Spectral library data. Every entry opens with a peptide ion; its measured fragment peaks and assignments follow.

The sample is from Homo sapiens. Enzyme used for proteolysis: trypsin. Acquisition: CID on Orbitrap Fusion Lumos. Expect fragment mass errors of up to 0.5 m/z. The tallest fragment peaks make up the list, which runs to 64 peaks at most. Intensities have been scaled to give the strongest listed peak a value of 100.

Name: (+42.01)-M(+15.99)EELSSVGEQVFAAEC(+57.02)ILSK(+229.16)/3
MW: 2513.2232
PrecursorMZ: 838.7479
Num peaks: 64
372.1 9
376.3 89 y1
377.3 18 y1 isotope
427.3 18
448.1 11 b3
463.3 68 y2
464.3 18 y2 isotope
489.3 24
490.3 10
561.2 29 b4
562.2 11 b4 isotope
576.5 41 y3
577.4 12 y3 isotope
602.4 18
603.4 9
648.3 26 b5
649.2 11 b5 isotope
689.5 10 y4
699.3 11
717.2 14 b6-H2O
733.5 15 b13 2+
734.5 11
812.7 10 y12 2+
814.6 9
815.7 13
816.4 100 b7-H2O
817.3 50 b7-H2O isotope
818.3 11
822.8 15
823.5 32
827.2 32
849.5 10 y5
872.7 10
890.7 31 y14 2+
891.5 47 b8
892.4 14 b8 isotope
924.8 23
925.5 8
934.0 12 y15 2+
934.7 34
956.7 20
957.5 32
959.8 12
969.8 9 b17 2+
970.5 21
977.8 51 y16 2+
978.6 21 y6
1013.7 56
1014.5 14
1026.8 50 b18 2+
1027.5 18
1034.6 18
1061.7 11
1070.3 97 b19 2+
1071.0 33
1163.7 20
1218.6 25
1219.7 17
1247.6 12 b11
1248.6 9 b11 isotope
1305.6 16
1306.7 14
1466.7 9
1537.7 9
Conf.: 99%

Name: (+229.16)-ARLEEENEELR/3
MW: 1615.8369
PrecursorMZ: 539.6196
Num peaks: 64
229.0 4
271.0 4
288.2 32 y2
289.1 5
301.2 5 b1
350.5 5
376.1 7
394.5 6
406.0 4
407.2 8
414.6 4
415.4 5
417.2 6 y3
463.1 4
467.4 4
478.3 5
479.3 17 b6 2+
494.1 5
495.9 20
497.1 11
499.9 6
504.1 5
507.2 16
507.8 9
508.4 6
518.0 5
519.1 5
520.0 6
521.0 4
522.1 26
523.0 14
524.0 6
528.0 4
530.1 4
531.0 12
533.3 4
534.1 10
578.6 8
587.1 10
587.9 5
601.0 40 b8 2+
601.9 7
651.5 18
652.4 4
657.2 6
660.3 7 y5
665.6 100 b9 2+
666.3 17
667.2 10
668.0 5
684.7 7
713.4 5
722.1 8 b10 2+
722.9 6
730.6 12
731.5 10
732.4 5
735.6 4
743.2 25
743.9 7
778.9 5
918.3 4 y7
921.6 5
923.5 4
Conf.: 99%

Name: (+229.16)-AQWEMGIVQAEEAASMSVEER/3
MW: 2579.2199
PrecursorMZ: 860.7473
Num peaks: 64
304.0 16
433.2 27 y3
489.3 16
532.3 38 y4
619.3 65 y5
620.4 23 y5 isotope
672.3 21 b10 2+
734.3 15
737.4 19
745.4 18
750.4 39 y6
751.2 18 y6 isotope
795.2 16
798.6 15
801.5 40 b12 2+
816.4 27
819.3 16
820.4 15
823.4 21
825.3 16 y15 2+
832.4 16
833.6 26
834.6 19
836.8 49 b13 2+
837.5 96 y7
838.4 31 y7 isotope
839.7 39
843.1 46
844.3 20
846.3 18
849.2 62
851.9 29
872.7 78 b14 2+
891.1 14
906.9 42
907.5 37
908.5 34 y8
909.4 19 y8 isotope
915.7 25
916.6 59
956.8 20
961.4 15
970.5 16
972.8 100
973.6 30
981.6 17 b16 2+
990.7 73
1014.1 15
1016.7 15
1020.0 15
1025.5 36
1026.4 19
1044.8 38
1045.6 69 b7
1046.6 40 b7 isotope
1062.5 15
1065.8 84
1066.6 22
1077.4 16
1095.1 16
1103.3 18
1144.6 32 b8
1145.7 26 b8 isotope
1273.7 20
Conf.: 99%